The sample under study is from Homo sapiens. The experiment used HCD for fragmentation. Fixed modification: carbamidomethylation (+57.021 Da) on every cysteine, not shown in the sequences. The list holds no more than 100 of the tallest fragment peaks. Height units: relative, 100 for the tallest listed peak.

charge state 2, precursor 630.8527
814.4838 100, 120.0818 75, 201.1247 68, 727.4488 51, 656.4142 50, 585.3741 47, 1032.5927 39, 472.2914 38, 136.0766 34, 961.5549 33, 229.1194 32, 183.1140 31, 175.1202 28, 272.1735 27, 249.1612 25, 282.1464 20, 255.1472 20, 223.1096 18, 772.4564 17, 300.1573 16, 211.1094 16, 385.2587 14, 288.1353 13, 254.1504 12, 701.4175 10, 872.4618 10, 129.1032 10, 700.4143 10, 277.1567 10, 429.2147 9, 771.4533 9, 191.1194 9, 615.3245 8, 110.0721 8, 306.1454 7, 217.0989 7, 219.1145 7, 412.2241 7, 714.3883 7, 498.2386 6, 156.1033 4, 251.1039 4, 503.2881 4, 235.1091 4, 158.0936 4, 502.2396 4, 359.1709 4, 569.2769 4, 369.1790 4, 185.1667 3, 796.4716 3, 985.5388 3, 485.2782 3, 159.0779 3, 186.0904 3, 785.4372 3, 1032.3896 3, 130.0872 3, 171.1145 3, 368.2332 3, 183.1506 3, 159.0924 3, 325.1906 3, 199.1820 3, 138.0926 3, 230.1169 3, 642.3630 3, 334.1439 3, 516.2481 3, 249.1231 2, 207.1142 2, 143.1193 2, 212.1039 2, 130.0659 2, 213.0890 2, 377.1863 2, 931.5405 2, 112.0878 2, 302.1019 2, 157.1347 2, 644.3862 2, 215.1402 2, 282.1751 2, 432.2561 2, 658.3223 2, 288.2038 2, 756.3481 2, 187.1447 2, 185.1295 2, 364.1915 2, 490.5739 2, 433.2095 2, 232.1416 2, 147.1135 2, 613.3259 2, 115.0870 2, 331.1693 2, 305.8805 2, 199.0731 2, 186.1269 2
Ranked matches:
#1 Q(deam)VAFSAALSLPR, almost certain, 99%
Modifications: deamidation on Q1
Monoisotopic mass: 1259.6874 Da
Bond coverage: 10 of 11
From protein: EMILIN-1 (EMILIN1, Q9Y6C2)
Order not fixed by the main ion series: Q1-V2
Interpreted peaks: imm(R-NH3) at 112.09, imm(F) at 120.08, internal-VA-CO at 143.12, internal-AL-CO at 157.13, y1-NH3 at 158.09, internal-SA at 159.08, internal-VA at 171.11, y1 at 175.12, internal-AL at 185.13, internal-AF-CO at 191.12, a2 at 201.12, internal-FS-CO at 207.11, b2-H2O at 211.11, internal-SAA-H2O at 212.10, internal-FS-H2O at 217.10, internal-AF at 219.11, b2 at 229.12, internal-SAA at 230.12, internal-FS at 235.11, y2-NH3 at 255.15, y2 at 272.17, b3-H2O at 282.15, internal-AFS-H2O at 288.14, b3 at 300.16, internal-AFS at 306.15, y3-NH3 at 368.23, internal-AFSA at 377.19, y3 at 385.26, b4-H2O at 429.21, y4 at 472.29, b5-H2O at 516.25, y5 at 585.37, y6 at 656.41, b7-H2O at 658.32, y7 at 727.45, y8-H2O at 796.47, y8 at 814.48, y9 at 961.55, y10 at 1032.59